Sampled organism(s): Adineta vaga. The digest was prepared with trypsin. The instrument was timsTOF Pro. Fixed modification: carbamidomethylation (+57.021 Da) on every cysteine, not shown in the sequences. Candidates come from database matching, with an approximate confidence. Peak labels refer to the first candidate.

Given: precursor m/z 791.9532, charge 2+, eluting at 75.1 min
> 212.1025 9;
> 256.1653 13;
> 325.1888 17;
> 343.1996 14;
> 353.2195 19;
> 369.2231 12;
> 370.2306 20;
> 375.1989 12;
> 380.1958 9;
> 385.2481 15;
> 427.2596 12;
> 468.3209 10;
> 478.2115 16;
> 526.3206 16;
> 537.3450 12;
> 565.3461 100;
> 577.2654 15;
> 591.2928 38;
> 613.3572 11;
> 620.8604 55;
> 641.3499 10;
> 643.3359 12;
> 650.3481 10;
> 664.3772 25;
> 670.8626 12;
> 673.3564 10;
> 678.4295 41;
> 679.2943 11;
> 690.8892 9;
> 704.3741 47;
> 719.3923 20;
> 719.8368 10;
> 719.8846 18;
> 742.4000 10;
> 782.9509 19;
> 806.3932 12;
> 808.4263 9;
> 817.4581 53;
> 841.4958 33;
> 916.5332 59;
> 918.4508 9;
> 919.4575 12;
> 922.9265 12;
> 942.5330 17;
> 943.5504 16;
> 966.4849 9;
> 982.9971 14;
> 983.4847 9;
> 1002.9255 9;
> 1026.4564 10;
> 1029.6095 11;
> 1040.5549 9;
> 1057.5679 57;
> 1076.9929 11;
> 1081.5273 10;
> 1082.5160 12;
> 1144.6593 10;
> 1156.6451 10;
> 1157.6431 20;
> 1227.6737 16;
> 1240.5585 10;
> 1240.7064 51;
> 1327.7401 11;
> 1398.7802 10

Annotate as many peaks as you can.
565.3461	y5
1057.5679	y9
678.4295	y6
841.4958	y7
782.9509	p-H2O(2+)
942.5330	y8
1227.6737	y11
526.3206	b5
427.2596	b4
369.2231	y3
613.3572	a6
1156.6451	y10
641.3499	b6
742.4000	b7
1040.5549	y9-NH3

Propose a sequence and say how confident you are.
LLEAVDTYIPVPPR
Estimated confidence: 0.99

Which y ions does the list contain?
y3, y5, y6, y7, y8, y9, y10 and y11.

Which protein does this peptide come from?
Elongation factor Tu, mitochondrial (JYZ213_LOCUS13366, A0A814D4R8, Adineta steineri), residues 396 to 409 (not unique: other genes encoding it, 4).